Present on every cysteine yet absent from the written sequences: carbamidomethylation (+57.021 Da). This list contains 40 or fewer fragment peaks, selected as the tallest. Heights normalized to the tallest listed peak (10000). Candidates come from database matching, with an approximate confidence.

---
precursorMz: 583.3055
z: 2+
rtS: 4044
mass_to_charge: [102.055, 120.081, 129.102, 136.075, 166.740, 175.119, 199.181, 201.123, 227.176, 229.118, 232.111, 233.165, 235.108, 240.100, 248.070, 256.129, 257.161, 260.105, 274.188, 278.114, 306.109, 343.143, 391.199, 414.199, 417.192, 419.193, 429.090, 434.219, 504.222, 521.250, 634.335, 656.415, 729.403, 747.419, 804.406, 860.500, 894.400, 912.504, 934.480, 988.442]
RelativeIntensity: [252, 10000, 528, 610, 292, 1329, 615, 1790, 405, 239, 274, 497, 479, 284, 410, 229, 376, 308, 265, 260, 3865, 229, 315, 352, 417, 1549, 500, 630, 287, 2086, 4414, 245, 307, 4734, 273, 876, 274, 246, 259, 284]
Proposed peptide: [Carbamyl]-DFIILSCVR (confident, 99%)
Modifications: carbamylation on the N-terminus; Molecular formula: C51H84N14O15S; Theoretical neutral mass: 1164.5961 Da; Backbone bonds with an ion: 7 of 8; Neutral mass: 1164.596 Da; Order taken from the database: D1-F2
Ion assignments: [(120.081, "Imm-F"), (175.119, "y1"), (199.181, "int(II-CO)"), (201.123, "int(LS)"), (227.176, "int(II)"), (232.111, "int(CV-CO)"), (248.070, "int(SC)"), (257.161, "y2-NH3"), (260.105, "int(CV)"), (274.188, "y2"), (278.114, "a2"), (306.109, "b2"), (391.199, "a3"), (417.192, "y3-NH3"), (419.193, "b3"), (434.219, "y3"), (504.222, "y4-NH3"), (521.250, "y4"), (634.335, "y5"), (729.403, "y6-H2O"), (747.419, "y6"), (860.500, "y7")]

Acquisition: Sample species: Homo sapiens. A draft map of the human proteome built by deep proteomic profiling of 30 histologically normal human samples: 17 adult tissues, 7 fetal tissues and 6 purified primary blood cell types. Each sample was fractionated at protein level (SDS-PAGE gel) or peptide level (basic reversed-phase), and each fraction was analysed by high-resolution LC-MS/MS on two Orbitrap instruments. Sample conditions: clinical group: histologically normal; time: adult; material: CD4+ T cells; extract: basic reversed-phase peptide fractionation; method: basic reversed-phase fractionation, LTQ Orbitrap Velos; fraction: 16. The proteins were cleaved with trypsin. Fragmentation type: HCD.